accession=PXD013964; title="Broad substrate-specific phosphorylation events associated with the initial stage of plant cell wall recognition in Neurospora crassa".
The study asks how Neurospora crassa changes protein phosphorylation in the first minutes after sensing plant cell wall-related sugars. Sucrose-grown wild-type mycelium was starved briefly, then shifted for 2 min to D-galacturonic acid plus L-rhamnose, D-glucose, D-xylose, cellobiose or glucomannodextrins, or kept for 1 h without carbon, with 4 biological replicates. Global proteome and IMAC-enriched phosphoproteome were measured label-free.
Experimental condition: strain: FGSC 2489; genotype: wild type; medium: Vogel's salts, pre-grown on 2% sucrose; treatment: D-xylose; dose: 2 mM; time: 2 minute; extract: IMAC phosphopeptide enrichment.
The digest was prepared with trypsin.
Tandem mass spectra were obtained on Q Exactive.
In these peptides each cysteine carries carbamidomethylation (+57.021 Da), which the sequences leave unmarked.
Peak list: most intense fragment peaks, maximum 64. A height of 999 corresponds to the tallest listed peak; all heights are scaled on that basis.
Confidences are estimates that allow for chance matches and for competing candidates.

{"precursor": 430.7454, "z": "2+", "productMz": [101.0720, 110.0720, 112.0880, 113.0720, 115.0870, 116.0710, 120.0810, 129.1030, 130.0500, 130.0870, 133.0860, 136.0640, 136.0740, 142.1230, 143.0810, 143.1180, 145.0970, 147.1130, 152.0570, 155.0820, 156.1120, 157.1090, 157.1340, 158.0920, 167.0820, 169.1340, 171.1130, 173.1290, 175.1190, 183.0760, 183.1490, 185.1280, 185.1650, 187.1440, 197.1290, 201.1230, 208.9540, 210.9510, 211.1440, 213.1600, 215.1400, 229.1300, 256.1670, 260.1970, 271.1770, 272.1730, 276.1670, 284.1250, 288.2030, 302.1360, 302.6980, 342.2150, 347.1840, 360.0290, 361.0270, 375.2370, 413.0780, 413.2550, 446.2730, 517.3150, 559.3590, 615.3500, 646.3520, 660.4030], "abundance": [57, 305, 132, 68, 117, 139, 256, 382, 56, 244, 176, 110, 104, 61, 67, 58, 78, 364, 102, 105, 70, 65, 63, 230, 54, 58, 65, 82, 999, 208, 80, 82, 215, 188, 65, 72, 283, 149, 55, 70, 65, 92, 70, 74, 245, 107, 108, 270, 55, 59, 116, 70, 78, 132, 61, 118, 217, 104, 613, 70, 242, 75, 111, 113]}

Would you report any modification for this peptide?
Modified: yes (acetylation on the N-terminus).

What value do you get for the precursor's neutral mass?
859.476 Da, which is the difference m/z − 1.00728 multiplied by 2.

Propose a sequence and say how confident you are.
{"(ac)-SATIASLR": "confident"}

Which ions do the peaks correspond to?
175.1190	y1
288.2030	y2
375.2370	y3
446.2730	y4
559.3590	y5
660.4030	y6
130.0500	b1
302.1360	b3
157.1090	y1-H2O
158.0920	y1-NH3
271.1770	y2-NH3
183.0760	b2-H2O
284.1250	b3-H2O
112.0880	R-NH3 immonium

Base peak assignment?
That's y1 at m/z 175.1190, in other words the last residue (R), charge 1+.